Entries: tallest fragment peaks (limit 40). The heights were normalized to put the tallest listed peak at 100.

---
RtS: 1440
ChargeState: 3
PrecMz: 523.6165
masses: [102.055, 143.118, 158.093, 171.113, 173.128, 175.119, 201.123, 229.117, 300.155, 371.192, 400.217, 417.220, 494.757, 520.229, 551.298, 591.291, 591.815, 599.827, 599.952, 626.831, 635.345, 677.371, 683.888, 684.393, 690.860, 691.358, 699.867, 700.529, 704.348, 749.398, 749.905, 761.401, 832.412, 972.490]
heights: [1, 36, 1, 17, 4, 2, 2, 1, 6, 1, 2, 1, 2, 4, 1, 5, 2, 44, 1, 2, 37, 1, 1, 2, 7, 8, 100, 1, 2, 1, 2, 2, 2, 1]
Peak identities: imm(E) (102.055), a2 (143.118), y1-NH3 (158.093), b2 (171.113), y1 (175.119), internal VE-CO (201.123), internal VE (229.117), b3 (300.155), b4 (371.192), y4 (417.220), y9^2 (494.757), y5 (520.229), y10^2 (551.298), y11^2 (599.827), y12-NH3^2 (626.831), y12^2 (635.345), y13-H2O^2 (690.860), y13-NH3^2 (691.358), y13^2 (699.867), y7 (704.348), y14^2 (749.398), y14^2 iso1 (749.905), y8 (832.412)
Peptide call: AVEAPLRQLACNAGR (0.99)
Precursor error: +1.5 ppm
Explained intensity: 92%
Cleavages seen: 11 of 14
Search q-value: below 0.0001
Protein match: Chaperonin GroEL (groEL, B2UKV8)
Position in protein: 444-458
Species: Akkermansia muciniphila

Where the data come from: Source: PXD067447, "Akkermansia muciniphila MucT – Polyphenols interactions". Organism of origin: Akkermansia muciniphila ATCC BAA-835. Experimental condition: strain: MucT (ATCC BAA-835); material: cells; medium: basal medium; treatment: vehicle control; time: 21 h. Peptides were produced with trypsin as the protease. The mass spectrometer used was Orbitrap Exploris 480, with HCD as the fragmentation method.